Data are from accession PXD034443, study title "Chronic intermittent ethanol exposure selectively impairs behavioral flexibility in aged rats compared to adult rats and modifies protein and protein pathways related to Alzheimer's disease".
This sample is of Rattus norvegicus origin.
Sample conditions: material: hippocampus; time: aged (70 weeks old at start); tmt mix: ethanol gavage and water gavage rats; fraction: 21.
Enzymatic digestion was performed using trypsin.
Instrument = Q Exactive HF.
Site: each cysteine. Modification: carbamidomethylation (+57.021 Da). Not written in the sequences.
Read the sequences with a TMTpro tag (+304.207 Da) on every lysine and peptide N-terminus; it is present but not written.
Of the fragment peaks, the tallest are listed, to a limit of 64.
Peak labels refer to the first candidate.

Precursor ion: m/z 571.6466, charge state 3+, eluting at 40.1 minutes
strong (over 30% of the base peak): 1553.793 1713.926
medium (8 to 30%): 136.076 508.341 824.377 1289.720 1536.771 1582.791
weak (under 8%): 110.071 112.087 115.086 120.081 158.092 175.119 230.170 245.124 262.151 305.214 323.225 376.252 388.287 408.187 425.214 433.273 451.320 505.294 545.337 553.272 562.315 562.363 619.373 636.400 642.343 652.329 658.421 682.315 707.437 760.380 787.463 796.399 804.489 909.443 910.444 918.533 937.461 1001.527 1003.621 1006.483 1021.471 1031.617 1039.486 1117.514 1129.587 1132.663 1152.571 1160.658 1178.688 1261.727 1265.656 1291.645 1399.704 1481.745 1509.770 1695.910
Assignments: 175.119 -> y1, 262.151 -> y2, 425.214 -> y3, 553.272 -> y4, 682.315 -> y5, 909.443 -> y7, 562.363 -> b2, 804.489 -> b4, 918.533 -> b5, 1031.617 -> b6, 1160.658 -> b7, 158.092 -> y1-NH3, 245.124 -> y2-NH3, 408.187 -> y3-NH3, 545.337 -> b2-NH3, 658.421 -> b3-NH3, 787.463 -> b4-NH3, 1003.621 -> a6, 1132.663 -> a7, 112.087 -> imm R-NH3, 136.076 -> imm Y, 305.214 -> intact tag
What it could be: {"TRLENLEQYSR": "firm, 99%"}
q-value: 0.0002 | Species: Rattus norvegicus | Order not shown by the fragments: T1-R2, L3-E4